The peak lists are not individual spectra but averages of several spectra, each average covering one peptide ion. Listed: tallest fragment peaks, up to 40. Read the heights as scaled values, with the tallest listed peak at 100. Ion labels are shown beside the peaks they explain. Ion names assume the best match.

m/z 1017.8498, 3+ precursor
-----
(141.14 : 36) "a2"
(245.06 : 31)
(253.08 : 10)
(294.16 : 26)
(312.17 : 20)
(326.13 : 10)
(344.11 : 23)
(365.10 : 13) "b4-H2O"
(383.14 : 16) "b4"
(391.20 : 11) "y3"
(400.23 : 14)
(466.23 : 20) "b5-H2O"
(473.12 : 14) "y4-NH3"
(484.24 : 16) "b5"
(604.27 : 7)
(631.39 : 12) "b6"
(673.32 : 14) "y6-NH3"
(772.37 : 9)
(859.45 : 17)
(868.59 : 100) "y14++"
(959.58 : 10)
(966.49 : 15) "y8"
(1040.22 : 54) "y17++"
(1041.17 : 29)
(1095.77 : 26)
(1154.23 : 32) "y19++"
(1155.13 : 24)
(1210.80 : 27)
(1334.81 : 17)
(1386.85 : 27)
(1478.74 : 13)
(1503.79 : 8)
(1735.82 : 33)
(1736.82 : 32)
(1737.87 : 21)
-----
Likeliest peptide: APITTFIVEPFVPHDQ(+0.98)EYYLSIVSER
How sure: probable, 90%
Alternatives: -
Modified residues: deamidation on Q16
Molecular formula: C143H211N31O43
Theoretical neutral mass: 3050.5277 Da
Share of listed intensity explained: 45%
Bond coverage: 8 of 25
Stretches of unproven order: A1-T4, V8-E9, P10-V12, P13-Y18, Y19-V23, S24-R26

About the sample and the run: The sample derives from Zea mays. Fragmentation used: HCD. Fragments were measured at unit resolution, so match them within 0.5 m/z.